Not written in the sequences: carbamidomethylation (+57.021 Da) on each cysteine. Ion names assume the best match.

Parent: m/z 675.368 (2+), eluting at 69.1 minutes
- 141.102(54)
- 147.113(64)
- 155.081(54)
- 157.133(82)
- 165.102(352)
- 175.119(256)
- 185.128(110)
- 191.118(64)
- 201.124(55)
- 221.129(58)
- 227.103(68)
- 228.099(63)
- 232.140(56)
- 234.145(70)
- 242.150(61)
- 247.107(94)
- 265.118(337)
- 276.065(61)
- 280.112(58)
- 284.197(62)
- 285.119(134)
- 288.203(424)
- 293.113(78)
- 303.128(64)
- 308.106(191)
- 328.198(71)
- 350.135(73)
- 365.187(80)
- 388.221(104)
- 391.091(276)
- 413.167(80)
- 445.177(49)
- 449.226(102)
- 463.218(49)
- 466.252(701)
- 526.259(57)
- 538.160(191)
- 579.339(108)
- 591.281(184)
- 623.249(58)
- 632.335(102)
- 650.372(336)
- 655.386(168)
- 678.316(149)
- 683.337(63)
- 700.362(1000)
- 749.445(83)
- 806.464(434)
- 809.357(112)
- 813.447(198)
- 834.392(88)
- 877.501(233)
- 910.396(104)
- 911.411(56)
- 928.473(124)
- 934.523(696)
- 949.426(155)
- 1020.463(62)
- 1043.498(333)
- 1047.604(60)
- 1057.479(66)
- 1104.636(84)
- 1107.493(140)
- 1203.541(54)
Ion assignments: y1 175.119, y2 232.140, y4 466.252, y5 579.339, y6 650.372, y7 749.445, y8 806.464, y9 877.501, y10 934.523, y11 1047.604, y12 1104.636, b4 303.128, b9 700.362, y4-NH3 449.226, b3-H2O 228.099, b4-H2O 285.119, b7-H2O 526.259, internal AI-CO 157.133, internal AI 185.128, internal LGA 242.150, internal VAI 284.197
Peptide matches:
1. GSTGLGAGVAIPHGR [0.99]
Modifications: none; Calculated mass: 1348.7211 Da; Explained intensity: 48%; Backbone bonds with an ion: 11 of 14; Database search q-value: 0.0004; Order not shown by the fragments: G1-T3, P12-H13

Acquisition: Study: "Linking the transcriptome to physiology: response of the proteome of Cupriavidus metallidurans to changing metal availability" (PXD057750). Sample origin: Cupriavidus metallidurans CH34. Recorded for this sample: medium: Tris-buffered mineral salt medium with sodium gluconate. Proteolysis: trypsin. For these measurements the instrument was Orbitrap Exploris 480 and fragmentation was done by HCD.